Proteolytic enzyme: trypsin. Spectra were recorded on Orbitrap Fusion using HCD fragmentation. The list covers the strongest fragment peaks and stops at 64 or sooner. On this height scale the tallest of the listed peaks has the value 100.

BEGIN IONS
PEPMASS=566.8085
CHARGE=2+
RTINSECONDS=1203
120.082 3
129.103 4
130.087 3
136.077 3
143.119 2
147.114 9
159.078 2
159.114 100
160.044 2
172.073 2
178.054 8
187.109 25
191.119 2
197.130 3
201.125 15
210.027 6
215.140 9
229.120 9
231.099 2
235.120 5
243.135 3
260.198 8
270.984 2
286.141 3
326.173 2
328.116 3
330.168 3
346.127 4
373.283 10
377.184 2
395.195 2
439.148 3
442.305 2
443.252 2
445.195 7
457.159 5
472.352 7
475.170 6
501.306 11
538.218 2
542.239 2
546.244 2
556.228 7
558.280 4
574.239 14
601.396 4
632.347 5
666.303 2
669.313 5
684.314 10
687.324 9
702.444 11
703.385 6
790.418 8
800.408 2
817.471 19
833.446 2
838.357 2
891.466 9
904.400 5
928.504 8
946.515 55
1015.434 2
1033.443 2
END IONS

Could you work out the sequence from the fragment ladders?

The precursor sits at m/z 566.8085 with charge 2+, so the neutral mass is 1131.602 Da.

y ions read from the C-terminal end; the starting point is water plus a proton (19.018):
y1 147.114: +128.096 = K
y2 260.198: +113.084 = L/I
y3 373.283: +113.085 = L/I
y4 472.352: +99.069 = V
y5 601.396: +129.044 = E
y6 702.444: +101.048 = T
y7 817.471: +115.027 = D
y8 946.515: +129.044 = E
Remaining mass between the last y ion and MH+: 186.09 = a gap consistent with W, or S + V

The steps fix (186.09 Da)EDTEVLLK, where a mass stands for residues that they leave open. L = Leu or Ile.

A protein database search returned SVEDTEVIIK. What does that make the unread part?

The gap of 186.09 is SV, calculated 186.100.
Its calculated mass is 1131.602 Da, and the precursor gives 1131.602.

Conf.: 99%
Matched peaks: 159.114 -> a2+, 946.515 -> y8+, 187.109 -> b2+, 817.471 -> y7+, 201.125 -> internal VE-CO, 702.444 -> y6+, 373.283 -> y3+, 229.120 -> internal VE, 147.114 -> y1+, 928.504 -> y8-H2O+, 260.198 -> y2+, 472.352 -> y4+, 445.195 -> internal VEDT, 475.170 -> internal EDTE, 129.103 -> y1-H2O+, 601.396 -> y5+, 346.127 -> internal EDT, 330.168 -> internal TEV, 130.087 -> y1-NH3+, 328.116 -> internal EDT-H2O, 443.252 -> internal TEVI, 231.099 -> internal TE